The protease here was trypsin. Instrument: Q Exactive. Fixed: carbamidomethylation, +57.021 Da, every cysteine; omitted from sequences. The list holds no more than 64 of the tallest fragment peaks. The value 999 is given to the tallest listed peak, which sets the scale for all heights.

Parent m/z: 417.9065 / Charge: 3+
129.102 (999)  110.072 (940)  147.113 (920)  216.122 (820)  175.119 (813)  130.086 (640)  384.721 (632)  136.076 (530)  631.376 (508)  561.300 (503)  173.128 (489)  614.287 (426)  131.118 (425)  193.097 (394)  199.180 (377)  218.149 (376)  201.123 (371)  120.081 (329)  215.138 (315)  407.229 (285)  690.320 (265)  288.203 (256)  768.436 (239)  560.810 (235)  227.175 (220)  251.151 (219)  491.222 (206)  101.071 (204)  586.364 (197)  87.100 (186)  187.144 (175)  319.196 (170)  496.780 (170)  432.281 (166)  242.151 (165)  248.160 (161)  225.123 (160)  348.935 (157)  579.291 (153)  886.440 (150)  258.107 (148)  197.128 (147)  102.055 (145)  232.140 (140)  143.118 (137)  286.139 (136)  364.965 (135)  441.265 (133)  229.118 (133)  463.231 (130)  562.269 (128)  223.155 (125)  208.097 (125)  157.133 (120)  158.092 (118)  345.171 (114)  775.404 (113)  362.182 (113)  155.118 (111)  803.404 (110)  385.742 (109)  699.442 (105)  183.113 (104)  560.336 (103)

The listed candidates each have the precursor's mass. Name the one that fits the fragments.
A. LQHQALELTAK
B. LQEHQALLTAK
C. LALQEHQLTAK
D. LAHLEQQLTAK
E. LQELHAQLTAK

Answer: E, LQELHAQLTAK.

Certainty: secure
Ions assigned:
147.113	y1
218.149	y2
319.196	y3
432.281	y4
560.336	y5
631.376	y6
768.436	y7
384.721	y7^2+
441.265	y8^2+
242.151	b2
129.102	y1-H2O
130.086	y1-NH3
201.123	y2-NH3
496.780	y9-H2O^2+
560.810	y10-H2O^2+
561.300	y10-NH3^2+
225.123	b2-NH3
803.404	b7-NH3
101.071	Imm-Q
102.055	Imm-E
110.072	Imm-H